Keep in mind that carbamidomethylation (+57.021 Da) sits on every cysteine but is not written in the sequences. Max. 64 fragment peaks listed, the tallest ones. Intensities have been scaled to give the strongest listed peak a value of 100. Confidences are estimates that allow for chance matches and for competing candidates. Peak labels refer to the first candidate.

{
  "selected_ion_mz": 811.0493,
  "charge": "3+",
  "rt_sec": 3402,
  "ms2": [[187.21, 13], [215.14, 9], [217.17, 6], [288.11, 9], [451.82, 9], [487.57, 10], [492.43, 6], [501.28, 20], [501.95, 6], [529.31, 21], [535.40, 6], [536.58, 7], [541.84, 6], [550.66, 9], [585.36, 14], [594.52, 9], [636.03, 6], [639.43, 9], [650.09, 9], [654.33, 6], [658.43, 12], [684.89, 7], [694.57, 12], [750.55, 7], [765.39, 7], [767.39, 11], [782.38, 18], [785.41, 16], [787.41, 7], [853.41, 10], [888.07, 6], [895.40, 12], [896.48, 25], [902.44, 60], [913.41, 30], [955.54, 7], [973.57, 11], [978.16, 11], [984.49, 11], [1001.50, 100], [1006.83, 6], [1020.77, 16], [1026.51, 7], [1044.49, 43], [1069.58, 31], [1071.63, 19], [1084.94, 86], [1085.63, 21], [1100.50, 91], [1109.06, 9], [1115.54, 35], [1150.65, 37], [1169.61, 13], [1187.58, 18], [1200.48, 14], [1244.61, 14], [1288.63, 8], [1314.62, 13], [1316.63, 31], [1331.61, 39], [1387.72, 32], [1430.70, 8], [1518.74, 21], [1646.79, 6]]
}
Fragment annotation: 187.21 -> a2, 215.14 -> b2, 451.82 -> b8²⁺, 501.28 -> b9²⁺, 529.31 -> y4, 541.84 -> b10-H2O²⁺, 550.66 -> b10²⁺, 585.36 -> b11-H2O²⁺, 594.52 -> b11²⁺, 650.09 -> b12-H2O²⁺, 694.57 -> b13²⁺, 765.39 -> y13²⁺, 767.39 -> y6-H2O or b20³⁺, 785.41 -> y6, 888.07 -> b16²⁺, 895.40 -> y7-H2O, 896.48 -> y7-NH3, 902.44 -> b8, 913.41 -> y7, 973.57 -> a9, 984.49 -> b9-NH3, 1001.50 -> b9, 1020.77 -> b18²⁺, 1026.51 -> y8-H2O, 1044.49 -> y8, 1084.94 -> b19²⁺, 1100.50 -> b10, 1109.06 -> y19²⁺, 1115.54 -> y9, 1150.65 -> b20²⁺, 1169.61 -> b11-H2O, 1187.58 -> b11, 1244.61 -> y10, 1316.63 -> b12, 1331.61 -> y11, 1387.72 -> b13, 1430.70 -> y12, 1518.74 -> b14, 1646.79 -> b15
Likeliest peptide: TIETRDGEVVSEAMQQQHEML
Match confidence: very high
Chemical formula: C99H163N29O38S2
Monoisotopic mass: 2430.1155 Da
Mass error: +4.3 ppm
Source protein: Desmin (DES, A0A6J0THG0)
Residues: 442-462
Species: Pogona vitticeps
Observed mass: 2430.126 Da
Order not fixed by the main ion series: T1-I2, E3-E8

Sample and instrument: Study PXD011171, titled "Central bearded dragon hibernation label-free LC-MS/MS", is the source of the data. The sample comes from Pogona vitticeps. Digestion: trypsin. These spectra were measured on Orbitrap Fusion Lumos. Fragment m/z values are accurate only to about 0.5.